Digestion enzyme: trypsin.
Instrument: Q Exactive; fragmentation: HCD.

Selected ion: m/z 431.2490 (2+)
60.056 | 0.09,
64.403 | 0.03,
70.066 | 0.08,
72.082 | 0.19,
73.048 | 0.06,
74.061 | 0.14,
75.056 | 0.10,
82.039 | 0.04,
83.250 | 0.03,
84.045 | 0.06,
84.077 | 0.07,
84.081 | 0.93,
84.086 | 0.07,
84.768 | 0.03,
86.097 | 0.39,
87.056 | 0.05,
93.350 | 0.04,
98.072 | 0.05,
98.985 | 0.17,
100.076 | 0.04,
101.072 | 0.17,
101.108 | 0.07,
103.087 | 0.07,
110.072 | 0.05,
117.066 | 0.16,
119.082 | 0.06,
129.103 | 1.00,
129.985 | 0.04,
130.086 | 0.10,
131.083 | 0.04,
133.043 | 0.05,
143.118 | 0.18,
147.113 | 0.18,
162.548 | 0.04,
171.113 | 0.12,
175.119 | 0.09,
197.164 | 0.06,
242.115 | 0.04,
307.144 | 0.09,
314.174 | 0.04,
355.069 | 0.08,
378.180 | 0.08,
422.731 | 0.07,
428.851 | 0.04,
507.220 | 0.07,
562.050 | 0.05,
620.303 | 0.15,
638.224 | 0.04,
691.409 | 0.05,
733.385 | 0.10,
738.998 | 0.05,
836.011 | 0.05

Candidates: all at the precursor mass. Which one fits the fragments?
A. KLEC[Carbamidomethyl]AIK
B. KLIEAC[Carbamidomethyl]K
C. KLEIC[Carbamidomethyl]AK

B fits best. The matched b and y ions number 3 for A, 6 for B and 4 for C.

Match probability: 99%
Interpreted peaks: 147.113 y1, 307.144 y2, 378.180 y3, 507.220 y4, 620.303 y5, 733.385 y6, 129.103 y1-H2O, 130.086 y1-NH3, 101.108 a1, 422.731 p-NH3²⁺, 84.045 immonium E-H2O, 84.081 immonium K-NH3, 86.097 immonium L/I, 133.043 immonium C(cam)